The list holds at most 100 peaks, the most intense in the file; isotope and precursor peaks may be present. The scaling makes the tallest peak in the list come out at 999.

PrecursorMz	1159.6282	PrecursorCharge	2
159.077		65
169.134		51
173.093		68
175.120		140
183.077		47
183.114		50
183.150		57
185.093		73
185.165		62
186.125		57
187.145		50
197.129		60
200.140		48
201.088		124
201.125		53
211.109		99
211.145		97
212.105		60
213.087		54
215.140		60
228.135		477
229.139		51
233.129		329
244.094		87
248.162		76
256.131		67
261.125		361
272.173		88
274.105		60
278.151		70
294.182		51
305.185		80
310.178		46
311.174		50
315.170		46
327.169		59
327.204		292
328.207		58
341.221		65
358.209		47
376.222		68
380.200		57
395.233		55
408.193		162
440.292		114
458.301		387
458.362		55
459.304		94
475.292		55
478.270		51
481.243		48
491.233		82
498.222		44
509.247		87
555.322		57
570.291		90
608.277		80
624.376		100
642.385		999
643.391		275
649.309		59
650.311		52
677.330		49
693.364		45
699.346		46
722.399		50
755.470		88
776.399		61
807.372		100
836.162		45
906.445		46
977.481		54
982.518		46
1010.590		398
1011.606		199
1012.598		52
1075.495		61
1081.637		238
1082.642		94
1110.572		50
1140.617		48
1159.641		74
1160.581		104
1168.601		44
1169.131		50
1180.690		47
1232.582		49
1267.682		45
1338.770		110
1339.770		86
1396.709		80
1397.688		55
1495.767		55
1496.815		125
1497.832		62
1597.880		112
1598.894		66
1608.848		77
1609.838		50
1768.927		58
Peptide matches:
* EALPYFTGTGTVAPSAIPSPLTK, 0.99
Modified residues: none
Chemical formula: C107H168N24O33
Share of listed intensity explained: 40%
Bonds covered: 11 of 22
Fragment annotation: 173.093: a2; 183.077: b2-H2O; 201.088: b2; 248.162: y2; 256.131: internal APS; 327.169: internal APSA; 395.233: internal IPSP; 408.193: internal PYF; 440.292: y4-H2O; 458.301: y4; 459.304: y4 M+1; 624.376: y6-H2O; 642.385: y6; 643.391: y6 M+1; 755.470: y7; 1010.590: y10; 1081.637: y11; 1082.642: y11 M+1; 1180.690: y12; 1338.770: y14; 1339.770: y14 M+1; 1496.815: y16; 1597.880: y17; 1598.894: y17 M+1

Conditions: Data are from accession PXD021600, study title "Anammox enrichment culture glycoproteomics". The study covers Candidatus Kuenenia stuttgartensis and Candidatus Brocadia sapporoensis. Sample conditions: material: enrichment culture biomass. The sample was digested using trypsin. Recorded with HCD fragmentation (instrument: Q Exactive).